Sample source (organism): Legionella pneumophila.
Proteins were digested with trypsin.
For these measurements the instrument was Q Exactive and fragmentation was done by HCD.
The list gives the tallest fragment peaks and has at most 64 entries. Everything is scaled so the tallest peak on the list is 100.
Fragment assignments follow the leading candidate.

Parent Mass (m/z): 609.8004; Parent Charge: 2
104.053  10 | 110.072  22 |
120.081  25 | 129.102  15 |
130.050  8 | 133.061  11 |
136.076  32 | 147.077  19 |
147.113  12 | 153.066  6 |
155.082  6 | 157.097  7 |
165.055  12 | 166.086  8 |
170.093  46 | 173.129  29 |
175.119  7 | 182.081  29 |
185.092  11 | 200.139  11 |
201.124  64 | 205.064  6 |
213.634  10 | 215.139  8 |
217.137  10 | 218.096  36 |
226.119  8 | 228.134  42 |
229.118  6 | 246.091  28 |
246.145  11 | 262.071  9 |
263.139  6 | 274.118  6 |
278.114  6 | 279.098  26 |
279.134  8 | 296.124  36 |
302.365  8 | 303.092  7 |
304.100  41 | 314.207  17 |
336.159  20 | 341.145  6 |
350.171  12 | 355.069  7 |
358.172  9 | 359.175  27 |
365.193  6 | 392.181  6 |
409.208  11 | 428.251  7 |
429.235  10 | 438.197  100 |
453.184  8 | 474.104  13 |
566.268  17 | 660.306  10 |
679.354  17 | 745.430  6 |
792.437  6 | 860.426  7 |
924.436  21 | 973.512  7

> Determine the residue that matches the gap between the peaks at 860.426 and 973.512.
Observed difference: 113.086. Matching residue: leucine or isoleucine (L/I). Residue mass: 113.084.

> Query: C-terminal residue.
Tyrosine [Y].

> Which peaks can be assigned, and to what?
ion	m/z
y1 +Y	182.081
y3 +NL	409.208
y5 +HN	660.306
y7 +LS	860.426
y8 +L	973.512
b2 +NM	246.091
b3 +L	359.175
b8	924.436
y3-NH3	392.181
a2	218.096
internal LLS	314.207
internal SHNN	453.184
immonium M	104.053
immonium H	110.072
immonium Y	136.076

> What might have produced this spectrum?
NMLLSHNNLY (confidence 0.99)

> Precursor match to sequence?
By calculation the m/z is 609.8004, which means an error of 0.0 ppm.